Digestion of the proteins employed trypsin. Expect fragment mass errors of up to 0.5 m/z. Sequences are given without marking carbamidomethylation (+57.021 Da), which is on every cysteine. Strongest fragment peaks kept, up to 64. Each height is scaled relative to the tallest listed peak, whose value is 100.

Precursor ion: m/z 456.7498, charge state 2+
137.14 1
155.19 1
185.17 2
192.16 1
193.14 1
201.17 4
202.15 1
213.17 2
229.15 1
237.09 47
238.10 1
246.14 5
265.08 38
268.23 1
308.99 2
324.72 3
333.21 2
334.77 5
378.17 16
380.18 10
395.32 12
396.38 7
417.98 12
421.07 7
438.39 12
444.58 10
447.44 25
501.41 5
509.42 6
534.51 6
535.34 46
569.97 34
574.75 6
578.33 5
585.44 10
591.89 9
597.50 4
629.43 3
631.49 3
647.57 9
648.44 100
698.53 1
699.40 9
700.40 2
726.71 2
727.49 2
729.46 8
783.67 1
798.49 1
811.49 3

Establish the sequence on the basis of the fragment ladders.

The precursor sits at m/z 456.7498 with charge 2+, so the neutral mass is 911.485 Da.

Starting from water plus a proton (19.018), the y series reads from the C-terminus:
y? 155.19: +136.17 = residues not identified by this step
y? 438.39: +283.20 = tentatively P + W, order unknown
y? 535.34: +96.95 = P
y? 648.44: +113.10 = L/I
y? 811.49: +163.05 = Y
Remainder from the last y ion to MH+: 101.00 = T

Reading the b ions from the N-terminus, with a proton (1.007) as the start:
b2 265.08: +264.07 = tentatively T + Y, order unknown
b3 378.17: +113.09 = L/I

That gives TYLP{283.20}{136.17}; these steps do not settle the rest. L is written for L/I.

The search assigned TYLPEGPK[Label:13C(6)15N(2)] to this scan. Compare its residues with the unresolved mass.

283.20: EGP, 283.117 by calculation
136.17: K[Label:13C(6)15N(2)], 136.109 by calculation
The whole peptide comes to 911.484 Da, against 911.485 measured.

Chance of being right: 99%
Peak annotations: 155.19: y1 | 237.09: a2 | 265.08: b2 | 324.72: y6^2 | 378.17: b3 | 438.39: y4 | 535.34: y5 | 631.49: y6-17 | 648.44: y6 | 811.49: y7